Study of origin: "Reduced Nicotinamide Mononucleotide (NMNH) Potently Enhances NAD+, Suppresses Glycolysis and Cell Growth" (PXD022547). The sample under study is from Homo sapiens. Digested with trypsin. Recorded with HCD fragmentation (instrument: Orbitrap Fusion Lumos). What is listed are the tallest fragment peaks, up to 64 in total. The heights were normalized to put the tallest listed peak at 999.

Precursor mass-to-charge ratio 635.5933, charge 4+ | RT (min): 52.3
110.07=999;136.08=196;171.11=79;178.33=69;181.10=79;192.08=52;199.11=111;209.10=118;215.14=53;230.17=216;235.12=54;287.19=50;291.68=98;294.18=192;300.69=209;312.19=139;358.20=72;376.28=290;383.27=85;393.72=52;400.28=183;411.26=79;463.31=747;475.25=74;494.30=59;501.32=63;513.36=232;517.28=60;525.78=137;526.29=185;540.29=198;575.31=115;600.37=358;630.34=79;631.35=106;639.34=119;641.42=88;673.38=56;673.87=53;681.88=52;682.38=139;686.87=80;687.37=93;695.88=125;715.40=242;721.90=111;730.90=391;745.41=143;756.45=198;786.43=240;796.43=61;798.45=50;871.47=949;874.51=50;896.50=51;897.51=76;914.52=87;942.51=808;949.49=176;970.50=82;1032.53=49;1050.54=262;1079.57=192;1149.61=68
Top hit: [+229.1629]-GLLQDDAHPTLVTYADHSK[+229.1629]
Posterior probability: 99%
Mods: a TMT 6/10/11-plex tag on the N-terminus and a TMT 6/10/11-plex tag on K19 | Monoisotopic mass: 2538.3484 Da | Error: -1.7 ppm | Explained intensity: 90% | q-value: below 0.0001 | Taxon: Homo sapiens | Neutral mass: 2538.344 Da | Residues the ladder does not order: none
What each peak is: 376.28 y1, 463.31 y2, 600.37 y3, 300.69 y3(2+), 715.40 y4, 358.20 y4(2+), 786.43 y5, 393.72 y5(2+), 949.49 y6, 475.25 y6(2+), 1050.54 y7, 525.78 y7(2+), 1149.61 y8, 575.31 y8(2+), 682.38 y10(2+), 730.90 y11(2+), 287.19 b1, 400.28 b2, 513.36 b3, 641.42 b4, 756.45 b5, 871.47 b6, 942.51 b7, 1079.57 b8, 540.29 b8(2+), 639.34 b10(2+), 695.88 b11(2+), 745.41 b12(2+), 970.50 b16(2+), 291.68 y3-H2O(2+), 1032.53 y7-H2O, 673.87 y10-NH3(2+), 721.90 y11-H2O(2+), 630.34 b10-H2O(2+), 686.87 b11-H2O(2+), 687.37 b11-NH3(2+), 914.52 a7, 171.11 int(PT-CO), 181.10 int(PT-H2O), 199.11 int(PT), 209.10 int(AH), 215.14 int(TL), 235.12 int(HP), 294.18 int(PTL-H2O), 312.19 int(PTL), 411.26 int(PTLV), 110.07 imm H, 136.08 imm Y, 230.17 intact tag